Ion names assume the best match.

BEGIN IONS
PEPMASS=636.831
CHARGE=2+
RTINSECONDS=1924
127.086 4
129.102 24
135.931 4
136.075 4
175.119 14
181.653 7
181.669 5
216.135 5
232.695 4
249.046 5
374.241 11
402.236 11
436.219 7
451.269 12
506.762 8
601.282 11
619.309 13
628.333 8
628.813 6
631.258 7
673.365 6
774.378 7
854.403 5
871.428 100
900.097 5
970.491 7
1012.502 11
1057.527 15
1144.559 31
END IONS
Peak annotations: 175.119 = y1 +R; 774.378 = y6; 871.428 = y7 +P; 436.219 = y7²⁺; 970.491 = y8 +V; 1057.527 = y9 +S; 1144.559 = y10 +S; 216.135 = b2 +KS; 402.236 = b4 +SV; 854.403 = y7-NH3; 374.241 = a4
Possible peptides: {"KSSVPNENIER": 0.99}
Modifications: none
Theoretical neutral mass: 1271.6470 Da
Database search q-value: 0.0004
Protein match: Probable transcriptional regulatory protein Rv2603c (Rv2603c, P9WGA5)
Protein positions: 58-68
Organism: Mycobacterium tuberculosis
Precursor neutral mass: 1271.647 Da

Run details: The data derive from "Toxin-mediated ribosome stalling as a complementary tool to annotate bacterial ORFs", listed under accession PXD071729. The origin of the sample is Mycobacterium tuberculosis H37Rv. The digestion used trypsin. The instrument in this experiment was Orbitrap Eclipse.